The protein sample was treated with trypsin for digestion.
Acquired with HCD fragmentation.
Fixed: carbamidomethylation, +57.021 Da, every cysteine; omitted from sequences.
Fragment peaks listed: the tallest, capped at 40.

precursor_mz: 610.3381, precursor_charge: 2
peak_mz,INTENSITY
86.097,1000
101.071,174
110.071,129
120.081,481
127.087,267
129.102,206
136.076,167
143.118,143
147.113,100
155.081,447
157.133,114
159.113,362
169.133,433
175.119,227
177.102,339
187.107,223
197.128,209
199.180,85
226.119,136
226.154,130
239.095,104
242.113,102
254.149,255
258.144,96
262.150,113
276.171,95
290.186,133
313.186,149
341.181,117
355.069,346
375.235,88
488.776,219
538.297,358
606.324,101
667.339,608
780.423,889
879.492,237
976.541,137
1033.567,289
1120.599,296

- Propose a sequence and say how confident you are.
  VSGPVLEYLSR
Chance of being right: 0.99

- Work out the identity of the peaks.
  175.119 = y1+; 262.150 = y2+; 375.235 = y3+; 538.297 = y4+; 667.339 = y5+; 780.423 = y6+; 879.492 = y7+; 976.541 = y8+; 488.776 = y8++; 1033.567 = y9+; 1120.599 = y10+; 187.107 = b2+; 341.181 = b4+; 226.119 = b3-H2O+; 159.113 = a2+; 313.186 = a4+; 127.087 = internal GP-CO; 155.081 = internal GP; 169.133 = internal PV-CO; 197.128 = internal PV; 242.113 = internal SGP; 254.149 = internal GPV; 86.097 = imm(L/I); 136.076 = imm(Y)

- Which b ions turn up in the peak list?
  b2 and b4.

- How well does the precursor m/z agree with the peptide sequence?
  With a calculated m/z of 610.3377, the error comes to +0.7 ppm.